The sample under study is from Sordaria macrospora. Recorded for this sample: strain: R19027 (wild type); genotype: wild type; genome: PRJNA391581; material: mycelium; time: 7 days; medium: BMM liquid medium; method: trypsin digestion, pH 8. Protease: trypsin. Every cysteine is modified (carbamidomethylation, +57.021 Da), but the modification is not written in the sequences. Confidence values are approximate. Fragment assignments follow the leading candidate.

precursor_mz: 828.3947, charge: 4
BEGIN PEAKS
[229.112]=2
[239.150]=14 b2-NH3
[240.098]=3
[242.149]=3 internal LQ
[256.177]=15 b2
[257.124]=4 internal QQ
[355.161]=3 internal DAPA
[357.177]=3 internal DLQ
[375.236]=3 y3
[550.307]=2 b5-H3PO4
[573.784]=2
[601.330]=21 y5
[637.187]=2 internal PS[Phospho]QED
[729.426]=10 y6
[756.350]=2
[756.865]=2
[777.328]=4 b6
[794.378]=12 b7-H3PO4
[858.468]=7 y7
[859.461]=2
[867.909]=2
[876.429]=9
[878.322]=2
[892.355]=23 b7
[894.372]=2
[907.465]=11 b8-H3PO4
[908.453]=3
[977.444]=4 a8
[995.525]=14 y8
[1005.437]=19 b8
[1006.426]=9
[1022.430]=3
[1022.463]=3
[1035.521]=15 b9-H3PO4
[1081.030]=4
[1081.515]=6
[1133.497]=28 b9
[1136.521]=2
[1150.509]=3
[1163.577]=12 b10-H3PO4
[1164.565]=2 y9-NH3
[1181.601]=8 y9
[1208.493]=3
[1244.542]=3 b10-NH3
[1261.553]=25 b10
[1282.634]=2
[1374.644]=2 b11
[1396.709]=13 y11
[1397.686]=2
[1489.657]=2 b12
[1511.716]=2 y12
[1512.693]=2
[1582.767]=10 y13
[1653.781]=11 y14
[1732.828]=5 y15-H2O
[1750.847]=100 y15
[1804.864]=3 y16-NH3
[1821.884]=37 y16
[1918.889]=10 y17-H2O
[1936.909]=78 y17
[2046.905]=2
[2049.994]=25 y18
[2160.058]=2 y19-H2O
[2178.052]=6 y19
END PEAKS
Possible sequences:
* VRPS[Phospho]QEDLQQIDAPAADNTWHEKPELSR | 0.95
Modifications: phosphorylation on S4; Formula: C138H217N42O51P; Calculated monoisotopic mass: 3309.5415 Da; Error: +2.5 ppm; Intensity explained: 89%; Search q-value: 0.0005; Protein match: DNA ligase (SMACR_00082, A0A8S8ZKB7); Position in protein: 175-202; Organism: Sordaria macrospora; Order not shown by the fragments: V1-R2, P3-E6, N18-T19, P24-E25, L26-R28